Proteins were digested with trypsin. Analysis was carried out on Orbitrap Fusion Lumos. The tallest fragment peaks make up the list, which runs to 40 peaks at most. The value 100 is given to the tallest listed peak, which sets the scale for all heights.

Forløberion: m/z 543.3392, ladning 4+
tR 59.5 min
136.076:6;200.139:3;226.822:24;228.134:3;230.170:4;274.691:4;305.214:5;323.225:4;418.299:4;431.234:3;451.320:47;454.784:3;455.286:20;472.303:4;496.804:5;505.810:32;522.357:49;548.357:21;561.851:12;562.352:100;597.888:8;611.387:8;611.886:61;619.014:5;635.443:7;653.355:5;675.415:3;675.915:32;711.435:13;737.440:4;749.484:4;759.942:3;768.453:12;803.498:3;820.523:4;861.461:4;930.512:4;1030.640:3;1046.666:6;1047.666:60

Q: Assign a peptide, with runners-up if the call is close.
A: [TMTpro]-K[TMTpro]GDTLVQANLAK[TMTpro]
Reliability: firm, 99%
Competing matches: none close

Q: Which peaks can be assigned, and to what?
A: {"b5++": 562.352, "b6++": 611.886, "y2": 522.357, "y1": 451.320, "b4++": 505.810, "b7++": 675.915, "b3++": 455.286, "b8++": 711.435, "b9++": 768.453, "y3": 635.443, "whole tag": 305.214, "b4-H2O++": 496.804, "y4": 749.484, "y5": 820.523, "int. VQ": 228.134, "y5-NH3": 803.498, "b9-NH3++": 759.942, "int. VQ-CO": 200.139}

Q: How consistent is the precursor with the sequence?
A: The calculated m/z equals 543.3398; accordingly, the error equals -1.2 ppm.

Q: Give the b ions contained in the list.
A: b3, b4, b5, b6, b7, b8 and b9.

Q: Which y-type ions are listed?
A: y1, y2, y3, y4 and y5.

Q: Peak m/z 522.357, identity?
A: m/z: 522.357 | Ion: y2 | Description: the last 2 residues (AK), charge 1+